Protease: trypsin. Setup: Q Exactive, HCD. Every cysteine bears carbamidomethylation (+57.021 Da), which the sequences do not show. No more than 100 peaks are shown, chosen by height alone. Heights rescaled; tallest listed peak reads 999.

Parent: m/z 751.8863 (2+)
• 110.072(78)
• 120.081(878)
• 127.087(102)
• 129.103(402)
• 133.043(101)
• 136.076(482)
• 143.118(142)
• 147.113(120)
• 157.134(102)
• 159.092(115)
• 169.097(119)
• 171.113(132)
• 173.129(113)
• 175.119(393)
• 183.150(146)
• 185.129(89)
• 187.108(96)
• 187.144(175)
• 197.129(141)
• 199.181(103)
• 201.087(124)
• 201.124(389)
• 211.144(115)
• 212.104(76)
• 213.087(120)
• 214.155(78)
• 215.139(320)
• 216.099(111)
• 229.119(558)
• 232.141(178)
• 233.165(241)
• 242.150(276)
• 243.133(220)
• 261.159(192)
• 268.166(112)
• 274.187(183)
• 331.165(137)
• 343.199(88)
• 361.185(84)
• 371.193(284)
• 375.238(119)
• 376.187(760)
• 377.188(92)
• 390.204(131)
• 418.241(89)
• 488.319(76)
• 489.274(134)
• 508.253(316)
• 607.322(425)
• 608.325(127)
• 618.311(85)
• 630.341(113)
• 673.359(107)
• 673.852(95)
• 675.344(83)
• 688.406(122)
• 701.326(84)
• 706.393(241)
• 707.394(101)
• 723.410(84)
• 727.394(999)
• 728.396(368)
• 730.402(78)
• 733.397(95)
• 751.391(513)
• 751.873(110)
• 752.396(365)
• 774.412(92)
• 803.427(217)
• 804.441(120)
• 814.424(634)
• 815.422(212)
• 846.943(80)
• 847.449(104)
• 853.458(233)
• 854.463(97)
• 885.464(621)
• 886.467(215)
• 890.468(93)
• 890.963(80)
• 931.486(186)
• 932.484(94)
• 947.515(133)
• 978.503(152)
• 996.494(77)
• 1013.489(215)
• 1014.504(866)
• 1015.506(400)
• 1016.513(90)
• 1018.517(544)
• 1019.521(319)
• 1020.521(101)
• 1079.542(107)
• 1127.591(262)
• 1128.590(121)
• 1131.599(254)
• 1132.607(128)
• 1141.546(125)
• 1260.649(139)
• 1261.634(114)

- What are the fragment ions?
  [(175.12, "y1"), (630.34, "y5"), (727.39, "y6"), (814.42, "y7"), (885.46, "y8"), (1014.50, "y9"), (1127.59, "y10"), (229.12, "b2"), (376.19, "b3"), (489.27, "b4"), (618.31, "b5"), (996.49, "y9-H2O"), (201.12, "a2"), (390.20, "internal-FIE"), (120.08, "F immonium"), (377.19, "b3 isotope"), (728.40, "y6 isotope"), (815.42, "y7 isotope"), (886.47, "y8 isotope"), (1015.51, "y9 isotope"), (1016.51, "y9 2nd isotope"), (1128.59, "y10 isotope")]

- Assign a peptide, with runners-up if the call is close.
  DIFIEASPPNIMR 99%

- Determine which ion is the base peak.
  m/z 727.394 is y6: the last 6 residues (PPNIMR), charge 1+.

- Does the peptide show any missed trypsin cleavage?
  No.